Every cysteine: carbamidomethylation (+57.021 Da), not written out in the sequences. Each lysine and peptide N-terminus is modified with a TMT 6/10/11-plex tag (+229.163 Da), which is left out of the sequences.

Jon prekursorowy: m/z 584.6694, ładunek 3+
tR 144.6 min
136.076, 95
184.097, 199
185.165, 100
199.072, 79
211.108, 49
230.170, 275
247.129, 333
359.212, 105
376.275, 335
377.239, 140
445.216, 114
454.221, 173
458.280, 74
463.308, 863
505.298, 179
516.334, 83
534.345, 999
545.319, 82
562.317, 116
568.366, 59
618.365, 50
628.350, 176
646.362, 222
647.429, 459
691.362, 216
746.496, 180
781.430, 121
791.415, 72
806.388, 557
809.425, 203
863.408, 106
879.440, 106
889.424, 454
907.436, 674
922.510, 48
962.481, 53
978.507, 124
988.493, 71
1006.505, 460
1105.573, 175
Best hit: FQGEDTVVIASK (0.99)
Modified residues: only the fixed ones | Elemental formula: C73[13C]8H132N16[15N]2O24 | Theoretical neutral mass: 1750.9871 Da | Precursor error: -0.4 ppm | Explained intensity: 72% | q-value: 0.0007 | Protein: Kinesin-1 heavy chain (KIF5B, P33176) | Organism: Homo sapiens | Measured neutral mass: 1750.986 Da
Explained peaks: 230.17 [whole tag]; 376.28 [y1]; 377.24 [b1]; 463.31 [y2]; 505.30 [b2]; 516.33 [y3-H2O]; 534.35 [y3]; 562.32 [b3]; 647.43 [y4]; 691.36 [b4]; 746.50 [y5]; 806.39 [b5]; 879.44 [a6]; 889.42 [b6-H2O]; 907.44 [b6]; 978.51 [a7]; 988.49 [b7-H2O]; 1006.51 [b7]; 1105.57 [b8]

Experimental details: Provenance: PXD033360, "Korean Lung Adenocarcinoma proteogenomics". In terms of species, the sample is from Homo sapiens. Sample conditions: material: lung tissue; clinical group: never-smoker lung adenocarcinoma without EGFR or ALK alteration; extract: tryptic peptides, high-pH reversed-phase fraction, global proteome; fraction: 17. Enzyme: trypsin. Setup: Q Exactive, HCD.